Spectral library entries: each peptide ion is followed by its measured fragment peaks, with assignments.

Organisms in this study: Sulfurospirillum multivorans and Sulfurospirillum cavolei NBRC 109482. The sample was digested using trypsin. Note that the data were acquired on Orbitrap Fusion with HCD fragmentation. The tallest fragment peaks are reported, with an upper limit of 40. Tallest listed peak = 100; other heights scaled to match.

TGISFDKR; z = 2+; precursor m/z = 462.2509
129.066  11
129.102  9
130.086  3
131.082  7 (a2+)
136.076  3
143.118  9
147.113  6
159.077  16 (b2+)
173.092  3
175.119  16 (y1+)
201.124  4 (int IS)
227.103  11
233.165  3
244.075  10
272.070  27
272.161  6 (b3+)
290.081  6
292.166  3
303.214  61 (y2+)
310.176  26
326.674  14 (y5++)
341.182  3 (b4-H2O+)
359.029  9
383.217  11 (y6++)
390.166  8
411.727  13 (y7++)
418.241  7 (y3+)
421.209  5
429.089  4
439.219  3
444.257  3
453.246  4 (precursor-H2O++)
536.272  47
565.310  16 (y4+)
634.332  3 (y5-H2O+)
635.341  10
652.342  100 (y5+)
664.291  6
765.427  14 (y6+)
822.448  13 (y7+)
Match confidence: secure, 99%

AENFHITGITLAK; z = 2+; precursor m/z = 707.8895
110.071  22 (imm H)
129.102  66 (y1-H2O+)
130.086  31 (y1-NH3+)
136.076  80
147.113  71 (y1+)
173.092  20 (a2+)
200.139  19 (y2-H2O+)
201.087  34 (b2+)
218.150  86 (y2+)
299.139  100
315.130  53 (b3+)
327.134  42
331.234  27 (y3+)
419.225  24
432.282  36 (y4+)
434.204  18
477.293  46 (y9++)
571.263  48 (a5+)
585.282  21
599.258  66 (b5+)
602.388  25 (y6+)
605.305  21
607.849  35 (y11++)
619.306  20
676.343  27
703.436  92 (y7+)
712.342  59 (b6+)
766.374  42
804.401  32
813.391  21 (b7+)
816.520  82 (y8+)
870.412  26 (b8+)
879.459  29
917.485  26
953.579  72 (y9+)
983.496  42 (b9+)
1018.533  36
1066.533  50 (b10-H2O+)
1084.543  36 (b10+)
1089.570  69
Match confidence: secure, 99%

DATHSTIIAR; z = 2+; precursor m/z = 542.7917
110.071  43 (imm H)
120.081  12
129.102  43
130.086  11
136.076  11
145.097  18 (int AT-CO)
147.113  22
159.076  11 (a2+)
173.092  9 (int AT)
173.128  8
173.453  13
175.119  24 (y1+)
186.087  9
187.071  15 (b2+)
199.180  7
201.123  8
215.139  7 (int TI)
221.128  26
239.114  12 (int TH)
244.166  9
246.156  8 (y2+)
288.203  10
304.161  7
358.161  9
359.240  7 (y3+)
390.230  22 (y7-H2O++)
397.183  7 (a4+)
399.235  53 (y7++)
407.167  7 (b4-H2O+)
425.178  10 (b4+)
440.754  13 (y8-H2O++)
449.759  20 (y8++)
472.324  8 (y4+)
485.278  10 (y9++)
524.283  10
533.786  23 (precursor-H2O++)
573.372  27 (y5+)
660.405  100 (y6+)
797.464  32 (y7+)
835.416  21
Match confidence: secure, 99%